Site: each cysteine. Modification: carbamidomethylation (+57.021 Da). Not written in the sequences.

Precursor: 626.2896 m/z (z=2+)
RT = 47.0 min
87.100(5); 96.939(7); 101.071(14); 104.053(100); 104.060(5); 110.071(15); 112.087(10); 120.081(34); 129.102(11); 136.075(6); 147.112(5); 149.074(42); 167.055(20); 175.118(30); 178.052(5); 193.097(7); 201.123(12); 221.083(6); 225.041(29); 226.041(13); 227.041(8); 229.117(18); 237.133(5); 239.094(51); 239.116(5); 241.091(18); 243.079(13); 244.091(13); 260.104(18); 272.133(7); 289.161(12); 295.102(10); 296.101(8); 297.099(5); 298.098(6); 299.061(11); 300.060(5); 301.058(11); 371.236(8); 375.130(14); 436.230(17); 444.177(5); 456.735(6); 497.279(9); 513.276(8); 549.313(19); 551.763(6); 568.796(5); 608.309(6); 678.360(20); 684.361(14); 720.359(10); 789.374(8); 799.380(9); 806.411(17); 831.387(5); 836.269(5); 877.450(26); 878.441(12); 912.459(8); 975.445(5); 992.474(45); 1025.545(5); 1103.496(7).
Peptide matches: {"MQDAQELFNR": "99%"}
PTMs: none
Chemical formula: C52H82N16O18S
Calculated monoisotopic mass: 1250.5714 Da
Organism: Nitrospira moscoviensis
Stretches of unproven order: M1-Q2
Fragment annotation: Imm-Q 101.071, Imm-M 104.053, Imm-R-NH3 112.087, Imm-F 120.081, y1 175.118, b2-NH3 243.079, int. QD 244.091, b2 260.104, y2-NH3 272.133, y2 289.161, b3 375.130, y3 436.230, y4 549.313, y9-H2O^2 551.763, y5 678.360, y6-NH3 789.374, y6 806.411, y7 877.450, y8-NH3 975.445, y8 992.474, y9-NH3 1103.496

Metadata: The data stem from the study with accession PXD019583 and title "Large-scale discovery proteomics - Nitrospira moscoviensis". The origin of the sample is Nitrospira moscoviensis. Sample conditions: run type: fraction series; strain: M-1; genome: NZ_CP011801.1; material: cells; medium: NOB mineral salts medium with nitrite; setting: membrane bioreactor, steady state; extract: soluble protein fraction, high pH reversed-phase fractionated; fraction: high pH fraction 4. Enzyme used for proteolysis: trypsin. Note that the instrument was Q Exactive.